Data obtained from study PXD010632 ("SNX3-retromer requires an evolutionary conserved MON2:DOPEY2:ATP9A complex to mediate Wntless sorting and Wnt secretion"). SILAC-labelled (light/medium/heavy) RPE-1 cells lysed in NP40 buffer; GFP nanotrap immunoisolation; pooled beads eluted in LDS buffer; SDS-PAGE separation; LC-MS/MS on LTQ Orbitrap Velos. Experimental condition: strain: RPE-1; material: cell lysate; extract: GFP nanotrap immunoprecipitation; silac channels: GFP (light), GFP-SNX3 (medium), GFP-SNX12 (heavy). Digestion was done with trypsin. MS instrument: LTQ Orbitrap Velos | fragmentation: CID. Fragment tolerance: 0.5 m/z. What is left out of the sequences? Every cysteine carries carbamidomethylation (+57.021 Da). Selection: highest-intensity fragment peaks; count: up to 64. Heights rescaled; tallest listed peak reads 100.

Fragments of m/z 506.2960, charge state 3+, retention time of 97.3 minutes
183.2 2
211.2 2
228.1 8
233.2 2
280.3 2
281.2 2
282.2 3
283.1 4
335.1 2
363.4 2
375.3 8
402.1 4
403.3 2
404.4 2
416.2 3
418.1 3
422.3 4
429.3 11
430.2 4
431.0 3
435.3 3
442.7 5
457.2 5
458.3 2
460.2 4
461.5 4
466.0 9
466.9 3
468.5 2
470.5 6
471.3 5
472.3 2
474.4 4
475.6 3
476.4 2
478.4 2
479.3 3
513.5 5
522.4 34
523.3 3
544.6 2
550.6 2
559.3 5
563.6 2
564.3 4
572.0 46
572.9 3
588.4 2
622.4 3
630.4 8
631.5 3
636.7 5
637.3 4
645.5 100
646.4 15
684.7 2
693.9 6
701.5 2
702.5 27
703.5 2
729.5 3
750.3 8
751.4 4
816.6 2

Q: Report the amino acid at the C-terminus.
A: R, arginine.

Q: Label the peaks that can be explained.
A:
228.1,b2
375.3,b3
422.3,y3
466.0,y8(2+)
522.4,y9(2+)
559.3,y4
572.0,y10(2+)
630.4,y5
631.5,y5 M+1
645.5,y11(2+)
701.5,b6
702.5,y12(2+)
729.5,y6
816.6,y7

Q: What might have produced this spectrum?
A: INFVLNSVAHLQR[Label:13C(6)] [0.99]

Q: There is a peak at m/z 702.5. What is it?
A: The peak at m/z 702.5 is y12(2+): the last 12 residues (NFVLNSVAHLQR), charge 2+.

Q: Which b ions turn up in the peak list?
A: b2, b3 and b6.